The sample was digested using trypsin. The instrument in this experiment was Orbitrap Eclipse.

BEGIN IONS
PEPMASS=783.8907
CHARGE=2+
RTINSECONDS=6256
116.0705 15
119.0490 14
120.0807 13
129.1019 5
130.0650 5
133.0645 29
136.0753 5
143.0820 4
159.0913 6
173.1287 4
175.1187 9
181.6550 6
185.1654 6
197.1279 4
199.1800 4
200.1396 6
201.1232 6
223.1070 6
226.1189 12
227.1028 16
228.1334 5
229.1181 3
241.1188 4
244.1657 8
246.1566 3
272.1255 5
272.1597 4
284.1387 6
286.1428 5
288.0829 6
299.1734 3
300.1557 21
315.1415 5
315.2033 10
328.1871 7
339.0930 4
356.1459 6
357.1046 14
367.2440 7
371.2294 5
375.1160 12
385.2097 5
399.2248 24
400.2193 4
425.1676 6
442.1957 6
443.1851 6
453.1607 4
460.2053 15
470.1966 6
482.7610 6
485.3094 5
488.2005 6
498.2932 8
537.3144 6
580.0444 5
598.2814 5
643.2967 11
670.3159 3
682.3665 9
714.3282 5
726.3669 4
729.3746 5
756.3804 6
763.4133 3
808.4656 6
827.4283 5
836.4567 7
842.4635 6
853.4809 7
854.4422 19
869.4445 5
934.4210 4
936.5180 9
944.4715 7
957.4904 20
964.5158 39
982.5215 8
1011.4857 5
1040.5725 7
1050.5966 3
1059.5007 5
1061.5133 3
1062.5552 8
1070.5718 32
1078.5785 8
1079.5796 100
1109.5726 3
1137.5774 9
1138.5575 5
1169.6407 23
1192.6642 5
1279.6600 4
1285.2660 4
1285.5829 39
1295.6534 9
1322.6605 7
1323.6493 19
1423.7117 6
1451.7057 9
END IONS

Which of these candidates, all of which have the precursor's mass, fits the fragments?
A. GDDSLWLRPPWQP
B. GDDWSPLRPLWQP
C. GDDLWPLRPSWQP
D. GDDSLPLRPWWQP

(D)
Looking at matched b and y ions, we get 10 for A, 6 for B, 6 for C and 13 for D.

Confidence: 0.99
Fragment ions:
- y1, 116.0705
- W immonium, 159.0913
- y2-18, 226.1189
- y2-17, 227.1028
- b3, 288.0829
- b4-18, 357.1046
- int. PLR, 367.2440
- b4, 375.1160
- a5, 460.2053
- b5, 488.2005
- y4-18, 598.2814
- b12^2, 726.3669
- int. PLRPWW, 836.4567
- b8, 854.4422
- y6, 869.4445
- y7, 982.5215
- y8-17, 1062.5552
- y8, 1079.5796
- a10, 1109.5726
- b10, 1137.5774
- y9, 1192.6642
- a11, 1295.6534
- b11, 1323.6493
- a12, 1423.7117
- b12, 1451.7057
Probably co-isolated: ADIVVLDIEDAVAPK, charge 2, m/z 784.43; its peaks: y2 244.1657, b3 300.1557, y3 315.2033, b4 399.2248, y5 485.3094, b5 498.2932, y7 729.3746, y8 842.4635, y9 957.4904, y10 1070.5718, y11 1169.6407